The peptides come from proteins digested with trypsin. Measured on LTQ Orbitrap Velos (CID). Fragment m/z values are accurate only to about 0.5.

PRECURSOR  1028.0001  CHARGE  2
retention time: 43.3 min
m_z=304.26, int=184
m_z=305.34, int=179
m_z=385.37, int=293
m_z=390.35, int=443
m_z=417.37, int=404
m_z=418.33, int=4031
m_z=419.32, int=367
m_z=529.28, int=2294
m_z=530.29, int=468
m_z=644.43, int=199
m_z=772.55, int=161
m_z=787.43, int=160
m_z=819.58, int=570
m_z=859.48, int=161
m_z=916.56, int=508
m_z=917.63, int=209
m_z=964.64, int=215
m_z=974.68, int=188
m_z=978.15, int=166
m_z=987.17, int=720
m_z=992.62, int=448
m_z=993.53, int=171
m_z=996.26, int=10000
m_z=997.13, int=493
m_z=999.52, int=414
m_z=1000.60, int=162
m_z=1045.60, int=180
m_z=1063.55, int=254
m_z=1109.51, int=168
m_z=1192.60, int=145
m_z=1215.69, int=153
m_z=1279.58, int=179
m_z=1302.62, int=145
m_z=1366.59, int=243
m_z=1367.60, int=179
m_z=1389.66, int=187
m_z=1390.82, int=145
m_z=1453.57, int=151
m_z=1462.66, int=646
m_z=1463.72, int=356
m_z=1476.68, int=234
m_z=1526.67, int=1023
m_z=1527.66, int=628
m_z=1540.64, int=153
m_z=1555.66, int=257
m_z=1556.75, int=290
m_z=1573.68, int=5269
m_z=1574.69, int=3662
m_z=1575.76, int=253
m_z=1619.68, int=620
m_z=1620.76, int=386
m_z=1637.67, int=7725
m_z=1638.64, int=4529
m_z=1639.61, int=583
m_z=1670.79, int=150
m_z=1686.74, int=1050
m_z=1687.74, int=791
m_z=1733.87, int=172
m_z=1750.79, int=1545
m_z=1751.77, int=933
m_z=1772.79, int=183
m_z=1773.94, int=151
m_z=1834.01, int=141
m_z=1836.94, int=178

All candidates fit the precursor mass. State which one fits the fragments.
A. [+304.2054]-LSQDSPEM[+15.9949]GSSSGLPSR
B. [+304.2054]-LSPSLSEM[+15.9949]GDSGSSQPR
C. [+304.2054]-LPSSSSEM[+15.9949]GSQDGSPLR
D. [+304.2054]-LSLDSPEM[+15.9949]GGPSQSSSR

Pick C, [+304.2054]-LPSSSSEM[+15.9949]GSQDGSPLR. For the b and y ions, the match counts are 5 for A, 6 for B, 18 for C and 5 for D.

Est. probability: 0.99
Assignments:
y3 385.37
a1 390.35
b1 418.33
b1 13C 419.32
y5 529.28
y5 13C 530.29
y16++ 819.58
y9 916.56
y9 13C 917.63
a7 964.64
b7 992.62
b7 13C 993.53
y10 1063.55
y13 1366.59
y13 13C 1367.60
b12 1526.67
b12 13C 1527.66
a13 1555.66
y16-H2O 1619.68
y16 1637.67
y16 13C 1638.64
b14 1670.79
b15-NH3 1750.79
b15-NH3 13C 1751.77